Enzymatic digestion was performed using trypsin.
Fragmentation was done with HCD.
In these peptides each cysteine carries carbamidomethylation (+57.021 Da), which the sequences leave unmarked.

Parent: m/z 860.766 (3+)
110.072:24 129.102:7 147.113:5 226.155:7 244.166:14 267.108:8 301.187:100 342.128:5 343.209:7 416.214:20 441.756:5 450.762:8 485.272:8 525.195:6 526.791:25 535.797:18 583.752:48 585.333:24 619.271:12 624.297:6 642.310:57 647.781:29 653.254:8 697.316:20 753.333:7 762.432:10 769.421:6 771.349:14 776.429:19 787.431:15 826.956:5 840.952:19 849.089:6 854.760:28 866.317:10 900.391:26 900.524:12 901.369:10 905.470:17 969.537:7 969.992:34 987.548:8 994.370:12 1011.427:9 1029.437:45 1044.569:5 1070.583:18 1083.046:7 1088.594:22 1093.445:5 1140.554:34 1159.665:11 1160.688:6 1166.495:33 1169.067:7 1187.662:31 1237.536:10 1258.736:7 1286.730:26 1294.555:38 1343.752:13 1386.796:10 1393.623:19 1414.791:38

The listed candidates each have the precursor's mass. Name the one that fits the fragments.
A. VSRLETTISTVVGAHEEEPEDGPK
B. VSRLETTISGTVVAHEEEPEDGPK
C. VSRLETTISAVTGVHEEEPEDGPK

Candidate A, VSRLETTISTVVGAHEEEPEDGPK. The b and y ion matches total 34 for A, 28 for B and 24 for C.

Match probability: 0.99
Marked peaks: {"110.072": "H immonium", "129.102": "y1-H2O", "147.113": "y1", "226.155": "y2-H2O", "244.166": "y2", "267.108": "internal HE", "301.187": "y3", "342.128": "internal PED", "343.209": "b3", "416.214": "y4", "441.756": "b8-H2O++", "450.762": "b8++", "485.272": "b9-H2O++", "525.195": "internal HEEE", "535.797": "b10-H2O++", "583.752": "y10++", "585.333": "b5", "619.271": "y11++", "624.297": "y6-H2O", "642.310": "y6", "647.781": "y12++", "697.316": "y13++", "769.421": "b7-H2O", "771.349": "y7", "776.429": "b15++", "787.431": "b7", "840.952": "b16++", "854.760": "precursor-H2O+++", "900.391": "y8", "900.524": "b8", "905.470": "b17++", "969.537": "b9-H2O", "969.992": "b18++", "987.548": "b9", "1011.427": "y9-H2O", "1029.437": "y9", "1070.583": "b10-H2O", "1083.046": "b20++", "1088.594": "b10", "1140.554": "b21++", "1159.665": "a11", "1166.495": "y10", "1169.067": "b22++", "1187.662": "b11", "1237.536": "y11", "1258.736": "a12", "1286.730": "b12", "1294.555": "y12", "1343.752": "b13", "1386.796": "a14", "1393.623": "y13", "1414.791": "b14"}